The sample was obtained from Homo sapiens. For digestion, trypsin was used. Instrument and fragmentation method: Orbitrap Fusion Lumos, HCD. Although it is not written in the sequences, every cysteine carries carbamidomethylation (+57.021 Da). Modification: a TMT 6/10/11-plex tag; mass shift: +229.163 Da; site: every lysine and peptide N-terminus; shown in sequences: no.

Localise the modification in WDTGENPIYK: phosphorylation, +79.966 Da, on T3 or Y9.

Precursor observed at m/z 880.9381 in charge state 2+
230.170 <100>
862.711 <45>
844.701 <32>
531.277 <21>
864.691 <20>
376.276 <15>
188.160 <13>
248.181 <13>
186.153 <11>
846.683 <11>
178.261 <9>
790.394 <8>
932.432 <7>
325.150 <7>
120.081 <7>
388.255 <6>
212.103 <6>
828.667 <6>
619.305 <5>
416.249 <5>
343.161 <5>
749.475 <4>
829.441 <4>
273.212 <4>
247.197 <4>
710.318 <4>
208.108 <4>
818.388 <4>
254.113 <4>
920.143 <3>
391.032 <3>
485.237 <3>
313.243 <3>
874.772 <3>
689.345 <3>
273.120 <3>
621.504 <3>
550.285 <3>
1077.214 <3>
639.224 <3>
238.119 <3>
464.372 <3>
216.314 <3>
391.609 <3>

A modification at Y9 accounts for y2 at 619.305, y4 at 829.441 and b6 at 932.432, whereas one at T3 does not. Modified at Y9: WDTGENPIY(+79.97)K.

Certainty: 0.99
Ions assigned:
intact tag 230.170
y1 376.276
a1 388.255
b1 416.249
b2 531.277
y2 619.305
b4 689.345
a5 790.394
b5 818.388
y4 829.441
b6 932.432